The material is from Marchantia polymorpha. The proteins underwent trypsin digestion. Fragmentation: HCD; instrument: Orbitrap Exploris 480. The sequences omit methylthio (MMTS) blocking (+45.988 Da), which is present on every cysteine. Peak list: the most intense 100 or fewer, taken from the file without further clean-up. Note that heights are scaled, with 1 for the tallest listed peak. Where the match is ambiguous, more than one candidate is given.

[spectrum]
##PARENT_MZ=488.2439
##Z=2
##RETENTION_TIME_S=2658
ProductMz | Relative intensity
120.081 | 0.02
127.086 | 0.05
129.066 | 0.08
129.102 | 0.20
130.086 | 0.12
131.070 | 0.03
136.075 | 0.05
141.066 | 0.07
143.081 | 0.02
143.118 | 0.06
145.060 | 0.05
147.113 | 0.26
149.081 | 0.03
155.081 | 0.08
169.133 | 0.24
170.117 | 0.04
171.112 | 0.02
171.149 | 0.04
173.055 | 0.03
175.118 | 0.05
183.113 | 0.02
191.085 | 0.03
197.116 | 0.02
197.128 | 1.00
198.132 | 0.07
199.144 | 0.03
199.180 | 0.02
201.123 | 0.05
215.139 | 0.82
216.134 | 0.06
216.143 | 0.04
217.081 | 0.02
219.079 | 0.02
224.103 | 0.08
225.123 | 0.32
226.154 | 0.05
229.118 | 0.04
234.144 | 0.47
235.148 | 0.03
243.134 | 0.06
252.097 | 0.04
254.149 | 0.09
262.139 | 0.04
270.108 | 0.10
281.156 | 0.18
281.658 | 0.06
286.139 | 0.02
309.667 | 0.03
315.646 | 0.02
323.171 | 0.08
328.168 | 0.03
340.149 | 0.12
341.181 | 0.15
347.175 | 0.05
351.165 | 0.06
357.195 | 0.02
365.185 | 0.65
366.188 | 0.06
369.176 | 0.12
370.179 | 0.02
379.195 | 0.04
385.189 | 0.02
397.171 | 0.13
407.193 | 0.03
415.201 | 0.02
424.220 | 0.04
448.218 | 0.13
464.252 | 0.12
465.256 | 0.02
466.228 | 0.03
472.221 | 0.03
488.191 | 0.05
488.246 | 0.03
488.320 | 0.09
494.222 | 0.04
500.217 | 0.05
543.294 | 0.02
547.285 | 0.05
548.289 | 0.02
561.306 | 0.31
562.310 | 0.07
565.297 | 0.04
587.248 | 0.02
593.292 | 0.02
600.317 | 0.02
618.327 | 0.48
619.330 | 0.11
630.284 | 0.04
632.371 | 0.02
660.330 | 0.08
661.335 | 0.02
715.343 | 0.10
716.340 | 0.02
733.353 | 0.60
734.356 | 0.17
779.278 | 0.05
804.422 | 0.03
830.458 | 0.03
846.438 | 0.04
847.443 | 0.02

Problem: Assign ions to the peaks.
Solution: {"127.086": "internal-GP-CO", "129.102": "y1-H2O", "130.086": "y1-NH3", "145.060": "internal-DG-CO", "147.113": "y1", "155.081": "internal-GP", "169.133": "internal-PV-CO", "173.055": "internal-DG", "191.085": "internal-MS-CO", "197.128": "internal-PV", "198.132": "internal-PV isotope", "201.123": "internal-LD-CO", "215.139": "a2", "216.134": "y2-H2O", "216.143": "a2 isotope", "219.079": "internal-MS", "225.123": "b2-H2O", "229.118": "internal-LD", "234.144": "y2", "235.148": "y2 isotope", "243.134": "b2", "254.149": "internal-GPV", "270.108": "internal-DGP", "281.156": "y5²⁺", "281.658": "y5²⁺ isotope", "286.139": "internal-LDG", "309.667": "y6²⁺", "328.168": "internal-PVM", "340.149": "b3-H2O", "347.175": "y3-H2O", "365.185": "y3", "366.188": "y3 isotope", "369.176": "internal-DGPV", "370.179": "internal-DGPV isotope", "385.189": "internal-GPVM", "397.171": "b4-H2O", "415.201": "internal-PVMS", "464.252": "y4", "465.256": "y4 isotope", "488.246": "precursor²⁺", "494.222": "b5-H2O", "543.294": "y5-H2O", "561.306": "y5", "562.310": "y5 isotope", "593.292": "b6-H2O", "600.317": "y6-H2O", "618.327": "y6", "619.330": "y6 isotope", "715.343": "y7-H2O", "716.340": "y7-H2O isotope", "733.353": "y7", "734.356": "y7 isotope", "846.438": "y8", "847.443": "y8 isotope"}

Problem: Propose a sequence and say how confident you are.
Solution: ELDGPVMSK (confidence 99%)